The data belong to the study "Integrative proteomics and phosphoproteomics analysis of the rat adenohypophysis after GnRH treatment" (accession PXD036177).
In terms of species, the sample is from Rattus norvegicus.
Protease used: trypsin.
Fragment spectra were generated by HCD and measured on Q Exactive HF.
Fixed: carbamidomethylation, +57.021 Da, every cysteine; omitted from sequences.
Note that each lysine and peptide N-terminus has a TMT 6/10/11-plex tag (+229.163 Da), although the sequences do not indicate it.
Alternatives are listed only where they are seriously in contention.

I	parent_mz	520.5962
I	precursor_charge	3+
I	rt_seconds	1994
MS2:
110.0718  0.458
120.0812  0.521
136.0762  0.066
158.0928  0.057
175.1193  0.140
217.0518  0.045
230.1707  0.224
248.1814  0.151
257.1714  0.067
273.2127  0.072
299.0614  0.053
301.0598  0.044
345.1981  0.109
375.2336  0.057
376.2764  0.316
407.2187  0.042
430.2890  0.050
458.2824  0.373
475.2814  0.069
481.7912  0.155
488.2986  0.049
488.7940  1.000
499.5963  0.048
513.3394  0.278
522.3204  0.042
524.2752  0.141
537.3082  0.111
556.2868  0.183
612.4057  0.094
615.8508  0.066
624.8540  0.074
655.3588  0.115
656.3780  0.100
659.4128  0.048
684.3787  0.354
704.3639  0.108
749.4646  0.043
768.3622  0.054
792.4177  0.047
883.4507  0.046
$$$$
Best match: MYPM[Oxidation]HVFAYR (confidence 98%)
Precursor mass error: +2.6 ppm
Explained intensity: 35%
Bonds covered: 5 of 9
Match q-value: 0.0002
Precursor neutral mass: 1558.767 Da
Stretches of unproven order: M1-Y2, P3-M4, F7-Y9
Annotation: y1 (175.1193), y4 (556.2868), y5 (655.3588), y6 (792.4177), b2 (524.2752), b4 (768.3622), y1-NH3 (158.0928), b4-CH4SO (704.3639), immonium H (110.0718), immonium F (120.0812), immonium Y (136.0762), intact tag (230.1707)